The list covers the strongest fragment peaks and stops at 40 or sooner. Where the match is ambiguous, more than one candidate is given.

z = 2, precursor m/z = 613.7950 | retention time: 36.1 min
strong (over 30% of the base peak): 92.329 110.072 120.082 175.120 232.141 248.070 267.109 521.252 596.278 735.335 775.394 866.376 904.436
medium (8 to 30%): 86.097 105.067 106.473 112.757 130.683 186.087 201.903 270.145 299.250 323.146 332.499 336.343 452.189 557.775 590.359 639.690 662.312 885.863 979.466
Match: GQHELSEVDGR (confidence 99%)
Mods: none
Explained intensity: 50%
Backbone bonds with an ion: 6 of 10
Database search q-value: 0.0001
Observed mass: 1225.575 Da
Order not shown by the fragments: G1-Q2, S6-D9
Fragment assignments: 86.097 imm L/I, 110.072 imm H, 175.120 y1, 186.087 b2, 232.141 y2, 267.109 internal HE, 323.146 b3, 452.189 b4, 521.252 y9²⁺, 662.312 y6, 775.394 y7, 904.436 y8

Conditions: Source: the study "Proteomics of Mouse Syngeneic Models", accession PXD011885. The origin of the sample is Mus musculus. Lysis in 100 mM sodium carbonate; 20,000 g pellet as membrane fraction solubilised in RIPA; FASP digestion with trypsin/LysC; nano-LC C18 EASY-Spray column on Q Exactive, label-free (LFQ). Sample details: strain: F9; tumor type: teratocarcinoma; extract: membrane-enriched fraction. Digestion protease: trypsin. Fragment spectra were generated by HCD and measured on Q Exactive.